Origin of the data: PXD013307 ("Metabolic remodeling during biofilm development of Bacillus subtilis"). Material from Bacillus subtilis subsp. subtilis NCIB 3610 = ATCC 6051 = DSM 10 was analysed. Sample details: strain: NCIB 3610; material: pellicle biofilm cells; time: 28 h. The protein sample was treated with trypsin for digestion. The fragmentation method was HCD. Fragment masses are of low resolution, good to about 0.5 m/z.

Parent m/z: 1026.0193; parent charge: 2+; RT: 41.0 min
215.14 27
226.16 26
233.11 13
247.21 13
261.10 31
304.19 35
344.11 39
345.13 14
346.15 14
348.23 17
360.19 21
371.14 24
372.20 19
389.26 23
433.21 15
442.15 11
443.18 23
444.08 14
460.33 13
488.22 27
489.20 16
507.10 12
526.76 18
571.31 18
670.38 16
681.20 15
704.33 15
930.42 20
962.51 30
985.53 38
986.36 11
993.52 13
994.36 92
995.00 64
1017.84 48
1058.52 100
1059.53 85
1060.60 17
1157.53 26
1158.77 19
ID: KPYVM(+15.99)VC(+57.02)VPSGITAVEER
Est. probability: 90%
Molecular formula: C89H147N23O28S2 | Theoretical neutral mass: 2050.0227 Da | Mass error: +0.6 ppm | Explained intensity: 41% | Backbone bonds with an ion: 8 of 17 | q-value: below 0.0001 | Order not fixed by the main ion series: K1-P2, M5-C7, P9-I12, T13-V15, E17-R18
Peak identities:
b2 226.16
y2 304.19
b3-H2O 371.14
b3 389.26
y3 433.21
a4 460.33
b4 488.22
y6 704.33
b8 993.52
parent-NH3++ 1017.84
y10 1058.52
y10 13C 1059.53
y11 1157.53